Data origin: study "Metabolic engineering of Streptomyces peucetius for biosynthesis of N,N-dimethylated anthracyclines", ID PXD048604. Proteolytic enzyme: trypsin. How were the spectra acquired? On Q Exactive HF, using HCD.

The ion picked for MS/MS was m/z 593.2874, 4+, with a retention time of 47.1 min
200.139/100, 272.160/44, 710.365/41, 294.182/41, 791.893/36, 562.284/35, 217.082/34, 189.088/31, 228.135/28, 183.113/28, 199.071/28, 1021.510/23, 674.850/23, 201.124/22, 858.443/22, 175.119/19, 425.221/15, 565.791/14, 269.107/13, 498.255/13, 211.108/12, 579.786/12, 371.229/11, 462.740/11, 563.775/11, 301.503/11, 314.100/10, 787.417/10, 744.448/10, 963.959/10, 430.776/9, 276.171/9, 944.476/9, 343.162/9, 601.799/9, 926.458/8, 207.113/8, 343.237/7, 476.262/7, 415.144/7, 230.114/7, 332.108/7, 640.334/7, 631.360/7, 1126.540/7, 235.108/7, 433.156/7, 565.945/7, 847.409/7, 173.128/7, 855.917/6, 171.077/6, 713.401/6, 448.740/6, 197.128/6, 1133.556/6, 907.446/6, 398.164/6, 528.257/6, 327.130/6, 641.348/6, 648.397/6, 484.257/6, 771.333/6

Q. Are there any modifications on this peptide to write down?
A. Modifications to report: none.

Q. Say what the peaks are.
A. 294.182 = y2+, 425.221 = y3+, 562.284 = y4+, 847.409 = y7+, 944.476 = y8+, 674.850 = y11++, 710.365 = y12++, 791.893 = y13++, 528.257 = y13+++, 855.917 = y14++, 963.959 = y16++, 228.135 = b2+, 343.162 = b3+, 276.171 = y2-H2O+, 926.458 = y8-H2O+, 211.108 = b2-NH3+, 200.139 = a2+, 189.088 = internal-DT-CO, 197.128 = internal-PV, 199.071 = internal-DT-H2O, 207.113 = internal-YA-CO, 217.082 = internal-DT, 230.114 = internal-TQ, 235.108 = internal-YA, 269.107 = internal-HM, 314.100 = internal-DTD-H2O, 332.108 = internal-DTD, 433.156 = internal-DTDT, 476.262 = internal-AFTR

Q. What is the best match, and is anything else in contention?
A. NLDTDTQYAFTRPVADHMFK, probability 99%

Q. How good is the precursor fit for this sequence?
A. Error +4.0 ppm vs. calculated m/z 593.2850.

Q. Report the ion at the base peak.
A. You are looking at a2+ at m/z 200.139, which corresponds to the first 2 residues (NL), charge 1+, minus CO.

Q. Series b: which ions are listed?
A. b2 and b3.

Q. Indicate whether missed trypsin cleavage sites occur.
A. No, none.